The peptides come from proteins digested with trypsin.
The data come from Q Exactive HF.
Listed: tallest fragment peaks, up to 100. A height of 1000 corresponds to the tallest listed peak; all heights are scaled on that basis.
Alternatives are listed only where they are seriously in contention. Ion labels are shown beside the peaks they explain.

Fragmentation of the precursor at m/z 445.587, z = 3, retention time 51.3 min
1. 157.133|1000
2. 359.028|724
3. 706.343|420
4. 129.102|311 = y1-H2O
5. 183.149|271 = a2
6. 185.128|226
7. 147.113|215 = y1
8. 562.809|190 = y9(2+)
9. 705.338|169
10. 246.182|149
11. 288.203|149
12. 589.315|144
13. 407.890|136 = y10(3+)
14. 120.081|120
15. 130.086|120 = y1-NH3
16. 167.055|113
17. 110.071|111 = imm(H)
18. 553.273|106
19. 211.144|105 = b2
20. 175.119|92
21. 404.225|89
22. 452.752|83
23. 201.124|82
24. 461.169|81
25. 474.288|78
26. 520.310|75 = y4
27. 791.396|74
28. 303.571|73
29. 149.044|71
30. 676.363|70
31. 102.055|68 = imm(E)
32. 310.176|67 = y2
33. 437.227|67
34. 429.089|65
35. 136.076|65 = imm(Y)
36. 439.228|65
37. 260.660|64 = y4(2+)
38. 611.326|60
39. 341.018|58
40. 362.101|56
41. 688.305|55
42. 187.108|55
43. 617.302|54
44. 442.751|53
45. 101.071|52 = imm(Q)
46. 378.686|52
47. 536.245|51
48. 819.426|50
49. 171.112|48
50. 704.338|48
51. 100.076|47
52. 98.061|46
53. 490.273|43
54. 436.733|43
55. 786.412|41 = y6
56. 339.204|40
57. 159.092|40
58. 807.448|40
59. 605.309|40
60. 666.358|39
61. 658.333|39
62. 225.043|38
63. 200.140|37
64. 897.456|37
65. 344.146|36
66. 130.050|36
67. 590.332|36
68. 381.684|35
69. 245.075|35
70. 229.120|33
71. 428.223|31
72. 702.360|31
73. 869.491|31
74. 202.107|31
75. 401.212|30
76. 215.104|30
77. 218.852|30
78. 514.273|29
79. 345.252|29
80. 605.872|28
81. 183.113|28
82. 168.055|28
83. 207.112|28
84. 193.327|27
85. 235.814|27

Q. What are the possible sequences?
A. LPPLQEHPLYK
Reliability: very strong